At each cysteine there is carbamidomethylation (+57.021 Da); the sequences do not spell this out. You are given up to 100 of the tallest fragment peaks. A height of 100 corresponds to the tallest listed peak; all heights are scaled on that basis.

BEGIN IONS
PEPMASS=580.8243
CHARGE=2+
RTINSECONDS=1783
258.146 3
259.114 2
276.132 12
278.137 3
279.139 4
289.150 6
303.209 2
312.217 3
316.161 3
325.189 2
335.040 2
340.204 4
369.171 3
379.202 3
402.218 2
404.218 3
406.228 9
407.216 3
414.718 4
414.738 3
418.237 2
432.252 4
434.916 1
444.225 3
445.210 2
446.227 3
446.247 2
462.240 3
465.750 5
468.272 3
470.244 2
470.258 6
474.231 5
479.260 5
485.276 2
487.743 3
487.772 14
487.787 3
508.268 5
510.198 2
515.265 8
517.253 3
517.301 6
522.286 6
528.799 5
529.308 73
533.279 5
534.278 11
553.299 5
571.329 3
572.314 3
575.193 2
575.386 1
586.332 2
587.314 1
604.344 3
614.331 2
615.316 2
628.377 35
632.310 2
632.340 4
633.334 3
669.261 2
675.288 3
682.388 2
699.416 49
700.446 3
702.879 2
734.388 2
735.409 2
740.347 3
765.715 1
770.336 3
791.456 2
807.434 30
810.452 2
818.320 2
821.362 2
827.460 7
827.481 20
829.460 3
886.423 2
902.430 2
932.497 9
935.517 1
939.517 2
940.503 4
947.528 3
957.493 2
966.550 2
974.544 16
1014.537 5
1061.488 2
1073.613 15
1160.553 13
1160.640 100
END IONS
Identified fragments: {"int. FQ": 276.132, "y2+": 303.209, "b3-H2O+": 316.161, "y3+": 432.252, "b4-H2O+": 444.225, "b4-NH3+": 445.210, "b4+": 462.240, "y8-NH3++": 479.260, "y8++": 487.772, "b5-H2O+": 515.265, "y9-NH3++": 528.799, "y4+": 529.308, "b5+": 533.279, "p-NH3++": 572.314, "a6+": 604.344, "b6-H2O+": 614.331, "b6-NH3+": 615.316, "y5+": 628.377, "b6+": 632.340, "y6-NH3+": 682.388, "y6+": 699.416, "y7-NH3+": 810.452, "y7+": 827.481, "y8+": 974.544, "b9+": 1014.537, "y9+": 1073.613, "p+": 1160.640}
Rank 1: SVFQAVPERK
Confidence in the match: near certain
Runners-up: -
Theoretical neutral mass: 1159.6350 Da
Mass error: -0.8 ppm
Cleavages seen: 9 of 9
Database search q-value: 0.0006

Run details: Sample from Flavobacterium johnsoniae. Sample details: medium: CYE medium. The digest was prepared with trypsin. Spectra from timsTOF Pro.